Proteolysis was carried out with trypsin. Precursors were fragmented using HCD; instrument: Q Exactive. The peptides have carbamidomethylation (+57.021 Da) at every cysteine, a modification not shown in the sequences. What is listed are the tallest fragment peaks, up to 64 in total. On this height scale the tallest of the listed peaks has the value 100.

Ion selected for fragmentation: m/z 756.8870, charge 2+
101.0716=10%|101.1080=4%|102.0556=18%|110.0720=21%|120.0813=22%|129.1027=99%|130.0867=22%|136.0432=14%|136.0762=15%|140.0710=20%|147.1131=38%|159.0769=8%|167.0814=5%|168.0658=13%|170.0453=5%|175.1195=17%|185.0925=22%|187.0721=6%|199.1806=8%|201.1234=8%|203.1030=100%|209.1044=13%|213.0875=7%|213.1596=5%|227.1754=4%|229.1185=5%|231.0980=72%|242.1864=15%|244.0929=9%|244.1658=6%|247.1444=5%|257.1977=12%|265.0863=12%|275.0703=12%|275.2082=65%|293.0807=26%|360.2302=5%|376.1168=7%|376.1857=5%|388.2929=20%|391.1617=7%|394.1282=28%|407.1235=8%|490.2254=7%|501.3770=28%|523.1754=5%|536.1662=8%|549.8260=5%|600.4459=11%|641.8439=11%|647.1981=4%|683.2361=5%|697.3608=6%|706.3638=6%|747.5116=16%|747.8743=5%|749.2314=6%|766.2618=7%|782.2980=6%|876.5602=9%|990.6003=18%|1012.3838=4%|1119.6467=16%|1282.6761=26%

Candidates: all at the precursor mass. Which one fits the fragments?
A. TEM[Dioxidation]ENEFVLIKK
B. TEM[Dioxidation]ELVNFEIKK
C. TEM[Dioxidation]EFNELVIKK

TEM[Dioxidation]ENEFVLIKK, labeled A. How many b and y ions match? 17 for A, 11 for B and 12 for C.

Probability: 90%
Ion assignments: K immonium at 101.1080, E immonium at 102.0556, F immonium at 120.0813, y1-18 at 129.1027, y1-17 at 130.0867, y1 at 147.1131, internal LI-28 at 199.1806, a2 at 203.1030, b2-18 at 213.0875, internal VL at 213.1596, internal LI at 227.1754, b2 at 231.0980, internal IK at 242.1864, internal EN at 244.0929, internal FV at 247.1444, y2-18 at 257.1977, internal EM[Dioxidation]-28 at 265.0863, internal EM[Dioxidation]-18 at 275.0703, y2 at 275.2082, internal EM[Dioxidation] at 293.0807, internal FVL at 360.2302, b3-18 at 376.1168, internal EFV at 376.1857, y3 at 388.2929, internal NEF at 391.1617, b3 at 394.1282, internal M[Dioxidation]EN at 407.1235, y4 at 501.3770, b4 at 523.1754, internal EM[Dioxidation]EN at 536.1662, y5 at 600.4459, y10^2 at 641.8439, y11-18^2 at 697.3608, y11^2 at 706.3638, y6 at 747.5116, precursor-18^2 at 747.8743, b6-17 at 749.2314, b6 at 766.2618, y7 at 876.5602, y8 at 990.6003, b8 at 1012.3838, y9 at 1119.6467, y10 at 1282.6761